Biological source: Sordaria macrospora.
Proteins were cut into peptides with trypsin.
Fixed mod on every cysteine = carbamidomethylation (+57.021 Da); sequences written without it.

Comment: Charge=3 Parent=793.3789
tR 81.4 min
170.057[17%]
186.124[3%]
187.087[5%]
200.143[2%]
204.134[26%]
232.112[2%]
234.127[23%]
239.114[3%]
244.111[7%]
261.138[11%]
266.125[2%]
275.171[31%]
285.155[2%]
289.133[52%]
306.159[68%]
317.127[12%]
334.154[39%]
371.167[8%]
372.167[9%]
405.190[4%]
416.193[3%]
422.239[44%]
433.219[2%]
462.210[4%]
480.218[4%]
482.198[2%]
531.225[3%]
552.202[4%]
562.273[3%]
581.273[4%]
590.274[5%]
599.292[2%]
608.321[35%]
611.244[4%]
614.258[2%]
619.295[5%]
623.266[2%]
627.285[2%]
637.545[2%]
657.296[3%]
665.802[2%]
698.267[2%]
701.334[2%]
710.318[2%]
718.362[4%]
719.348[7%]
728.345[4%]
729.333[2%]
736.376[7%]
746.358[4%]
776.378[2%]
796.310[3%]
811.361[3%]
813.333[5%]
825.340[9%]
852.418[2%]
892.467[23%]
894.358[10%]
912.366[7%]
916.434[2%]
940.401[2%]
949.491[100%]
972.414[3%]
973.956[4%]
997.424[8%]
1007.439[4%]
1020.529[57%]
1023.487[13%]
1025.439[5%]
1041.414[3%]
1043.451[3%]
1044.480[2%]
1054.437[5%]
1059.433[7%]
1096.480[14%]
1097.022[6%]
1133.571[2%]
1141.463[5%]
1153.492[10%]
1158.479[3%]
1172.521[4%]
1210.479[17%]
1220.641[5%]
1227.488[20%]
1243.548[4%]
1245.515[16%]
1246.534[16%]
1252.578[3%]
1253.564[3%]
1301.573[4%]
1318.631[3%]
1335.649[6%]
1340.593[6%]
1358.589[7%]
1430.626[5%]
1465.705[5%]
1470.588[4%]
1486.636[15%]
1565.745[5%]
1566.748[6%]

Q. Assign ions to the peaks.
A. y9 (949.491), a2 (306.159), y10 (1020.529), y4 (422.239), b2 (334.154), y5 (608.321), y3 (275.171), y2 (204.134), y8 (892.467), b11-H2O (1227.488), b11 (1245.515), b14 (1486.636), internal-GQW (372.167), y6-NH3 (719.348), b12 (1358.589), y6 (736.376), b12-H2O (1340.593), y13 (1335.649), y15+i (1566.748), y15 (1565.745), y12 (1220.641), b9-H2O (1025.439), internal-WFA (405.190), internal-QWF (462.210), b9 (1043.451), y13-NH3 (1318.631), y2-H2O (186.124), b10 (1158.479), internal-HT (239.114), b11²⁺ (623.266), internal-GAH (266.125), internal-VGQ (285.155), y7-NH3 (776.378), b3 (433.219), b11-H2O²⁺ (614.258)

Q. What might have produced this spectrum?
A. WFVDGAHTEDSLAGVGQWFAGK
Reliability: secure, 99%

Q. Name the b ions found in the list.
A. b2, b3, b9, b10, b11, b12 and b14.

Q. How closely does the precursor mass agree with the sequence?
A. The mass error is +0.9 ppm, as the calculated m/z is 793.3782.